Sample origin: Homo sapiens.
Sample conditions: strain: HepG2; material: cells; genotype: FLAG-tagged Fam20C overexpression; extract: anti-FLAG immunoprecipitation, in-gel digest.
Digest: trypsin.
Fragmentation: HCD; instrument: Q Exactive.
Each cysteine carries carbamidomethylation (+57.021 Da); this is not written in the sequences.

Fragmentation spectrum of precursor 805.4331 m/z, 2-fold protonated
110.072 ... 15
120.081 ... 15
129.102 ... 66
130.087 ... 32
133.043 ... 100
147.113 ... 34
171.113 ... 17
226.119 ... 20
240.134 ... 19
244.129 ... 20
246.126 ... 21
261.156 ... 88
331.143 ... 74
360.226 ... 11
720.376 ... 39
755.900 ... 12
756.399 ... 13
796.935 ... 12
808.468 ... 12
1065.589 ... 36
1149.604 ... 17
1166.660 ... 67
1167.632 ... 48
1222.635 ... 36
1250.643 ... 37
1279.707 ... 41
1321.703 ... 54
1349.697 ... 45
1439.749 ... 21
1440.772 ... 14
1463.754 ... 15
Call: VACITEQVLTLVNK with a sodium ion in place of a proton (+21.982 Da) (unlocalised) (0.90)
Source protein: Dolichyl-diphosphooligosaccharide--protein glycosyltransferase subunit 1 (RPN1, P04843); Protein's organism: Homo sapiens
Fragment annotation: 129.10 -> y1-H2O | 130.09 -> y1-NH3 | 133.04 -> C(cam) immonium | 147.11 -> y1 | 171.11 -> b2 | 244.13 -> y2-NH3 | 261.16 -> y2 | 331.14 -> b3 | 360.23 -> y3 | 720.38 -> y12 2+ | 755.90 -> y13 2+ | 756.40 -> y13 2+ 13C | 1065.59 -> y9 | 1149.60 -> y10-NH3 | 1250.64 -> b11 | 1279.71 -> y11 | 1349.70 -> b12 | 1439.75 -> y12 | 1463.75 -> b13